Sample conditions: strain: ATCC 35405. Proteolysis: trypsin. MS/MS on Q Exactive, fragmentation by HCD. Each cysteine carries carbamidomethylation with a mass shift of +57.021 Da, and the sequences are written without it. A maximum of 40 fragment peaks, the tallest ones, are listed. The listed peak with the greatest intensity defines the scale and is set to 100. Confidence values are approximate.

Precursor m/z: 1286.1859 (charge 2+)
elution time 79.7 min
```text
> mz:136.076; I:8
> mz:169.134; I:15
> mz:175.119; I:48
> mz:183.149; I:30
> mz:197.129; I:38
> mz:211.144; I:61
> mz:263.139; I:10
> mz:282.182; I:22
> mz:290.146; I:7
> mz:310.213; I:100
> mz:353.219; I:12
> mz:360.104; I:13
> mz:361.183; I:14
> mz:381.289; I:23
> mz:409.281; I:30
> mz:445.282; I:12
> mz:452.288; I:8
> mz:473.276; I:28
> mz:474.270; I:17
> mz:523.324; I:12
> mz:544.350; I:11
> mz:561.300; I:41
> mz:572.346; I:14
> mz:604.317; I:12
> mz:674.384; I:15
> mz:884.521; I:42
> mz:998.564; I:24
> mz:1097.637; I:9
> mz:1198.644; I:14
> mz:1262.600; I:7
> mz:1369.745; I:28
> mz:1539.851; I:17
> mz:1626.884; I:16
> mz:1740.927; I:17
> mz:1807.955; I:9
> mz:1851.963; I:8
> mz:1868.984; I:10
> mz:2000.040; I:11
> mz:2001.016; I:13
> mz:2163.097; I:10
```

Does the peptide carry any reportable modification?
None to report.

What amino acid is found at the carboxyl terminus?
Arginine, R.

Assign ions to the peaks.
310.21 [b3+], 211.14 [int. PL], 175.12 [y1+], 884.52 [y8+], 561.30 [y5+], 197.13 [b2+], 183.15 [int. PL-CO], 409.28 [b4+], 1369.75 [y13+], 473.28 [int. PLVY], 998.56 [y9+], 381.29 [a4+], 1539.85 [y15+], 474.27 [y4+], 1740.93 [y17+], 1626.88 [y16+], 674.38 [y6+], 169.13 [a2+], 361.18 [y3+], 572.35 [b5+], 604.32 [int. PLVYM], 2000.04 [y19+], 544.35 [a5+], 263.14 [int. VY], 2163.10 [y20+], 1868.98 [y18+], 1097.64 [y10+], 136.08 [Imm-Y], 1851.96 [y18-NH3+], 290.15 [y2+]

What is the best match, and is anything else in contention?
VPLVYMQNSGLGNTVNPLLSLADR (confident)

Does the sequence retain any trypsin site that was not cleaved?
No missed cleavages.

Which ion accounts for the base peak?
Peak at m/z 310.213, assigned b3+: the first 3 residues (VPL), charge 1+.